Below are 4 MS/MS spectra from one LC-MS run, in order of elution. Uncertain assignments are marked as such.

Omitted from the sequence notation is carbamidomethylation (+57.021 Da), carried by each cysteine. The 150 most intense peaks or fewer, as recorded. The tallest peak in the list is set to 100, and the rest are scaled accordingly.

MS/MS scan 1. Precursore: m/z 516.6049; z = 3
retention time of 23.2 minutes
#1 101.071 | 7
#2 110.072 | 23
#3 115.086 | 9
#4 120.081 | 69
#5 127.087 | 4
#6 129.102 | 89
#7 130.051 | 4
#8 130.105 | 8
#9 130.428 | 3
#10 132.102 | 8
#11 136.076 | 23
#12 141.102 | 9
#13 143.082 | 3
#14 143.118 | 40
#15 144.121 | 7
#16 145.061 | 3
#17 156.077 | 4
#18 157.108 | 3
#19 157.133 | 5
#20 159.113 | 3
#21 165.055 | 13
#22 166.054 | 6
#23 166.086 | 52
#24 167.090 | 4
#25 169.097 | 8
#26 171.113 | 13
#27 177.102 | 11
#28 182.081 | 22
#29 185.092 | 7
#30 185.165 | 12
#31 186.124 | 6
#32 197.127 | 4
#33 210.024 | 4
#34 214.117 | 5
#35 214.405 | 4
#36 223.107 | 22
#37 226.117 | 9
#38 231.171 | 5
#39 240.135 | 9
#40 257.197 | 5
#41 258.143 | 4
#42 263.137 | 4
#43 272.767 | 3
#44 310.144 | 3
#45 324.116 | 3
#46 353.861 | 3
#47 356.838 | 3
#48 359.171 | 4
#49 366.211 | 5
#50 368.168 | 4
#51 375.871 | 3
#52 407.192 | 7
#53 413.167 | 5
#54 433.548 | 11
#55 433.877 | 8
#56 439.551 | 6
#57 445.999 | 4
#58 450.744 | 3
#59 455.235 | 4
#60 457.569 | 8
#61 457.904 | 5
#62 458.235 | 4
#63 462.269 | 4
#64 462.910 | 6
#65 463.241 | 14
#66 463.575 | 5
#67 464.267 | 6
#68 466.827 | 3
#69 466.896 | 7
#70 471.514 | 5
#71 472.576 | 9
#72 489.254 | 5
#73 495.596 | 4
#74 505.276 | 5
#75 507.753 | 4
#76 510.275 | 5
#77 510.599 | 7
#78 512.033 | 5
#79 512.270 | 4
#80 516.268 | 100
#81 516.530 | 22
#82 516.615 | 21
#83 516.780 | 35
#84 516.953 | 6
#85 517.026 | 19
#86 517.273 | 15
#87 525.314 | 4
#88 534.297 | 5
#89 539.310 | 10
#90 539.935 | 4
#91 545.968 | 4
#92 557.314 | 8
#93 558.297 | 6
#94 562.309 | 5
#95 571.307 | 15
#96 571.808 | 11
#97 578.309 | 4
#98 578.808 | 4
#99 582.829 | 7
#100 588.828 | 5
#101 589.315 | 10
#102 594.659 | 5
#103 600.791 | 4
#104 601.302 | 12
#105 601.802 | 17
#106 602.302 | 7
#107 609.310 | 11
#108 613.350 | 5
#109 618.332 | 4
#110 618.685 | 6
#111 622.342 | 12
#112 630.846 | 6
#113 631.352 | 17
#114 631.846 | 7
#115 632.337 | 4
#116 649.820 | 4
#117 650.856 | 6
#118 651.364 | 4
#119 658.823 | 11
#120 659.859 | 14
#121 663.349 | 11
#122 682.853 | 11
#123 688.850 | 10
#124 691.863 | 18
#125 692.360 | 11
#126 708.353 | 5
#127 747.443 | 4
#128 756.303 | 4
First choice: no confident match

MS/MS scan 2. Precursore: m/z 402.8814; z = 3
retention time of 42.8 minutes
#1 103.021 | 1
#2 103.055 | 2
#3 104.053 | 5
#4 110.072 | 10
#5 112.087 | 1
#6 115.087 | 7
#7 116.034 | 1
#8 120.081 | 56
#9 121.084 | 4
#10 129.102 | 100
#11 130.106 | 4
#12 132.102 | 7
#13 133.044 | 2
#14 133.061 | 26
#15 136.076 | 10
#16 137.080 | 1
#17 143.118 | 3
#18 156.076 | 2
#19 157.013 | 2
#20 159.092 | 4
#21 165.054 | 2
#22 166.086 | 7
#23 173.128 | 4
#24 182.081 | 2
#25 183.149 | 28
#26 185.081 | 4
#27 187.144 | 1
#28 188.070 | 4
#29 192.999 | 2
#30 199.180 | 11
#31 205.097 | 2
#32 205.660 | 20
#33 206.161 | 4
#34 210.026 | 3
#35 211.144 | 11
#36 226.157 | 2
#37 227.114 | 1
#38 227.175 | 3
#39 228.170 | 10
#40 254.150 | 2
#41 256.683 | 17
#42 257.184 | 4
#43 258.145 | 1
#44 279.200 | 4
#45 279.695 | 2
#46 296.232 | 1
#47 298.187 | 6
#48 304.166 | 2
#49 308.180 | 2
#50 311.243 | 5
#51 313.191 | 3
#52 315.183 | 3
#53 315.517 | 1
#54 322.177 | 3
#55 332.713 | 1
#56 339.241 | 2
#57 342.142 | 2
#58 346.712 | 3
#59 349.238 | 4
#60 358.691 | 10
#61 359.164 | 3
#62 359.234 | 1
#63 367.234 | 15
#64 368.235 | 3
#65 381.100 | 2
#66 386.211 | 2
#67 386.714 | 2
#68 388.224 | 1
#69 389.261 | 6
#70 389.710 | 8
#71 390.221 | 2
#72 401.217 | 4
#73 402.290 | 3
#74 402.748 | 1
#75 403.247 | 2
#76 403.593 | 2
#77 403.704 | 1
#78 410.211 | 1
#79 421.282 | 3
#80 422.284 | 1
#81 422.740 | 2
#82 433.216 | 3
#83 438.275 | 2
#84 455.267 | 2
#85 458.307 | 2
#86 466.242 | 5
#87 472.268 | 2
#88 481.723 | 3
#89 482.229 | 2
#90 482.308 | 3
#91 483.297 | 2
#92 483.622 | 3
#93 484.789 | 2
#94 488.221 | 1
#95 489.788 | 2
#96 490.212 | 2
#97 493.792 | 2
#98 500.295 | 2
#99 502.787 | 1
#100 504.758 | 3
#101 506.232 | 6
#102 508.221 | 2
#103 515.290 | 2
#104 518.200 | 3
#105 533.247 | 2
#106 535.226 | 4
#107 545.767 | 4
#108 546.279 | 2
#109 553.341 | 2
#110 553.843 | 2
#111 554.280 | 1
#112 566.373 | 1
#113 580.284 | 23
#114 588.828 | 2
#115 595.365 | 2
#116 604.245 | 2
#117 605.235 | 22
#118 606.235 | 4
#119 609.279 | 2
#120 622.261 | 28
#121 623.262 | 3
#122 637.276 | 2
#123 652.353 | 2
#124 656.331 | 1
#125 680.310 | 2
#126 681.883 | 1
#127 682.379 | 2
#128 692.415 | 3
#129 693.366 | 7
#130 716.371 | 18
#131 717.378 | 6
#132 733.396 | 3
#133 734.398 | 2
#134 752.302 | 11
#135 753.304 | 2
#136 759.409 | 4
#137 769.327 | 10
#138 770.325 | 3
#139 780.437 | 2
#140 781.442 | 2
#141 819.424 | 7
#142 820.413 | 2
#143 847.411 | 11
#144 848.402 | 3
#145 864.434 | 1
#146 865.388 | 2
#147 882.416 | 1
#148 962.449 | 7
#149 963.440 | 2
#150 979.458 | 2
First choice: no reliable match

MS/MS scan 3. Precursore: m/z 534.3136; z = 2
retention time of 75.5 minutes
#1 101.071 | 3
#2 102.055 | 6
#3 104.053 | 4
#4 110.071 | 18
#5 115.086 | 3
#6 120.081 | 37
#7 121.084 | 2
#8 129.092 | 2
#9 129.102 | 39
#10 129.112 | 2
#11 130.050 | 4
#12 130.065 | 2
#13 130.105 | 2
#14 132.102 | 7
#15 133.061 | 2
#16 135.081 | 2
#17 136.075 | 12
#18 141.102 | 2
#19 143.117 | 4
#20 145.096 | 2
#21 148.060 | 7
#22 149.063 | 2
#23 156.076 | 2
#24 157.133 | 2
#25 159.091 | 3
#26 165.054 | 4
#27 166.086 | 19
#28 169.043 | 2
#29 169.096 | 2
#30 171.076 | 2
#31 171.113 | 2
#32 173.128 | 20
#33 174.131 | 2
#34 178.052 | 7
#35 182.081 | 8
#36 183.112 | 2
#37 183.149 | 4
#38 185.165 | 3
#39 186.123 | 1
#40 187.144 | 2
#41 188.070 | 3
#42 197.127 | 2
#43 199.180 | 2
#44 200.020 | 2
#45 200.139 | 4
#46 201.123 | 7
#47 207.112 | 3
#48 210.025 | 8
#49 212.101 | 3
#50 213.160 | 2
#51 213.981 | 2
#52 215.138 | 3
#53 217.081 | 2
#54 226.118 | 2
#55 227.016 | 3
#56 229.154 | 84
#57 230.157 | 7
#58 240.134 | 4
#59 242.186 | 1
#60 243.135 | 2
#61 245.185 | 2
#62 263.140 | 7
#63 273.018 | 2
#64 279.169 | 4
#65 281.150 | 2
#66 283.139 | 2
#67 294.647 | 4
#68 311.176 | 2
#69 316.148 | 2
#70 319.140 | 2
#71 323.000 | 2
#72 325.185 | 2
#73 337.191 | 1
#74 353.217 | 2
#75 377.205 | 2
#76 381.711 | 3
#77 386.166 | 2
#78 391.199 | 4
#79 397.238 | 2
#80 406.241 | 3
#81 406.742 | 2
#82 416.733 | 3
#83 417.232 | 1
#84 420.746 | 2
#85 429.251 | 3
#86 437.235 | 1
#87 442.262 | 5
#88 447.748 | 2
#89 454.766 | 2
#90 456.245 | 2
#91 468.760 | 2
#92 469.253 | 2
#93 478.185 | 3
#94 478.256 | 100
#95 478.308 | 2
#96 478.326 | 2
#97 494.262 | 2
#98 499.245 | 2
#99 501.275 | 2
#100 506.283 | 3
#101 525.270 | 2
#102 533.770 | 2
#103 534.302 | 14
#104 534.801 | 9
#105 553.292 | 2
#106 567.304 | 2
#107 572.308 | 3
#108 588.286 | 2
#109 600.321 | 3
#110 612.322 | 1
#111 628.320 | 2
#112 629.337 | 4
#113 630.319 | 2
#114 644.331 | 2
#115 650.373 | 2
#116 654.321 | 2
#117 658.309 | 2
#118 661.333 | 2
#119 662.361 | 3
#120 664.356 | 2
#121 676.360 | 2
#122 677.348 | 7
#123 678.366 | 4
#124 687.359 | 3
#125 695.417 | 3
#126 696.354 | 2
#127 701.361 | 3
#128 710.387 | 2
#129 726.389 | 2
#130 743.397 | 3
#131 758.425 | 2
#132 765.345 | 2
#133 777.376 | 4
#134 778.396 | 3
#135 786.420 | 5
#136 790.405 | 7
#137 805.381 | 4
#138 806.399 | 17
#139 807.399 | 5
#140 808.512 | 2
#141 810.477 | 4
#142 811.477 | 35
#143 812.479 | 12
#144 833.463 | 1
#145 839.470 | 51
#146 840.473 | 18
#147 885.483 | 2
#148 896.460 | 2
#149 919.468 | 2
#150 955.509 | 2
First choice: GSLSRAGPLPL
Est. probability: 90%
Annotated peaks: [(129.112, "immonium R"), (132.102, "y1+"), (226.118, "int AGP"), (229.154, "y2+"), (230.157, "y2+ isotope"), (240.134, "b3-H2O+"), (397.238, "y8-NH3++"), (468.760, "b10++"), (501.275, "b5+"), (572.308, "b6+"), (629.337, "b7+"), (726.389, "b8+"), (810.477, "y8+"), (811.477, "a9+"), (812.479, "a9+ isotope"), (839.470, "b9+"), (840.473, "b9+ isotope")]

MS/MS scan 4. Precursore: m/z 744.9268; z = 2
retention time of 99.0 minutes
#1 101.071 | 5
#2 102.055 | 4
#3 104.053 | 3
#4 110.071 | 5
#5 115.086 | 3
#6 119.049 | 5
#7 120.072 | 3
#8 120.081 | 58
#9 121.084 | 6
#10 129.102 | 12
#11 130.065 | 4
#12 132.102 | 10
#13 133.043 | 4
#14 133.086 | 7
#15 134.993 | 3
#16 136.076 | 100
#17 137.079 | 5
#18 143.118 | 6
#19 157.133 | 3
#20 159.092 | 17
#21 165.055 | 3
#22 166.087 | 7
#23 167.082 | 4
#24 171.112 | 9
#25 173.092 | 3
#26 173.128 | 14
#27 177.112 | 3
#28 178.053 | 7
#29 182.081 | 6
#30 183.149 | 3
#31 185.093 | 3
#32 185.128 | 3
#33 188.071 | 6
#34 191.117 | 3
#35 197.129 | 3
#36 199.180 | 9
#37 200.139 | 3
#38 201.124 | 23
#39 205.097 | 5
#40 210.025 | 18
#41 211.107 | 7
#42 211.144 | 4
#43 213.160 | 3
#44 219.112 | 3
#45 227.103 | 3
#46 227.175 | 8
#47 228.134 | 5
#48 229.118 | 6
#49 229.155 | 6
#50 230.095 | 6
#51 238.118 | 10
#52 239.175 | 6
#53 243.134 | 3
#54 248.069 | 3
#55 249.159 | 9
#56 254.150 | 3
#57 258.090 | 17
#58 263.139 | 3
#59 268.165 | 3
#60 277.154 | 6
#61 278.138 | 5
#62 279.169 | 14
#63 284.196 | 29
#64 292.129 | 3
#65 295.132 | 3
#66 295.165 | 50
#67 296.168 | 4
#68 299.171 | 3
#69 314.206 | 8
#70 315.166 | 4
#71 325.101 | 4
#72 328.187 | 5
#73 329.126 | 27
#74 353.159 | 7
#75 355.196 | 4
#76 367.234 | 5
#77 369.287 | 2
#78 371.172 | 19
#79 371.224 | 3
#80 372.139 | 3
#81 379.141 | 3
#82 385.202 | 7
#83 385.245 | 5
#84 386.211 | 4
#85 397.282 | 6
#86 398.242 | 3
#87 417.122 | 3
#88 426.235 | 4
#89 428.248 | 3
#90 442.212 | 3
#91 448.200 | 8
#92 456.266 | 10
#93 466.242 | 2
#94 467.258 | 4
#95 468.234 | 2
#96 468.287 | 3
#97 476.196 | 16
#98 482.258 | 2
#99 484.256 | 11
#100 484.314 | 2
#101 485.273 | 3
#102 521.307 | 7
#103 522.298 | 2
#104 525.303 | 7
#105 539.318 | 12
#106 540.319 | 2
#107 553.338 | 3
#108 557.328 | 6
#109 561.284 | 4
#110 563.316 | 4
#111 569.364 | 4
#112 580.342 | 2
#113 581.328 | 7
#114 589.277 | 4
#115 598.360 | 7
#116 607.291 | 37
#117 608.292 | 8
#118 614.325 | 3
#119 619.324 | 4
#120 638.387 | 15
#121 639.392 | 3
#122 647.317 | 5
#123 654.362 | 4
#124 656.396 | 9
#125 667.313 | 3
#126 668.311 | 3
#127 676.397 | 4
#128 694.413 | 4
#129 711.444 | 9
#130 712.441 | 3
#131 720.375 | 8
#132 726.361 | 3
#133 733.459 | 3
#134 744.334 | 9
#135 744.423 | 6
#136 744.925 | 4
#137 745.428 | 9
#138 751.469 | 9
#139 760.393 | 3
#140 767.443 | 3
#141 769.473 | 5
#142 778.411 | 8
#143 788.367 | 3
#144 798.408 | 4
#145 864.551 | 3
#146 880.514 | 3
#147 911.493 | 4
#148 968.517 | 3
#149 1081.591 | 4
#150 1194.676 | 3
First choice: SIIATAVLLPCAFL
Est. probability: 99%
Annotated peaks: [(120.081, "immonium F"), (121.084, "immonium F isotope"), (132.102, "y1+"), (133.043, "immonium C(cam)"), (173.128, "a2+"), (201.124, "b2+"), (279.169, "y2+"), (284.196, "int AVL"), (314.206, "b3+"), (329.126, "int PCA"), (367.234, "b4-H2O+"), (371.172, "int LPC"), (379.141, "int CAF"), (385.245, "b4+"), (397.282, "int AVLL"), (442.212, "int LPCA"), (476.196, "int PCAF"), (484.256, "int LLPC"), (539.318, "b6-H2O+"), (540.319, "b6-H2O+ isotope"), (557.328, "b6+"), (607.291, "y5+"), (608.292, "y5+ isotope"), (638.387, "b7-H2O+"), (639.392, "b7-H2O+ isotope"), (656.396, "b7+"), (720.375, "y6+"), (744.925, "prec++"), (751.469, "b8-H2O+"), (769.473, "b8+"), (864.551, "b9-H2O+")]

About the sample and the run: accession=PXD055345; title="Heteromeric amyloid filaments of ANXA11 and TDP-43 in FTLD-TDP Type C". Taxonomy: Homo sapiens. The sample: material: prefrontal cortex, sarkosyl-insoluble filament extract; clinical group: FTLD-TDP type C; extract: sarkosyl-insoluble, chymotrypsin digest; fraction: 4. Peptides were generated by digestion with chymotrypsin. Data were collected with HCD fragmentation on Q Exactive Plus.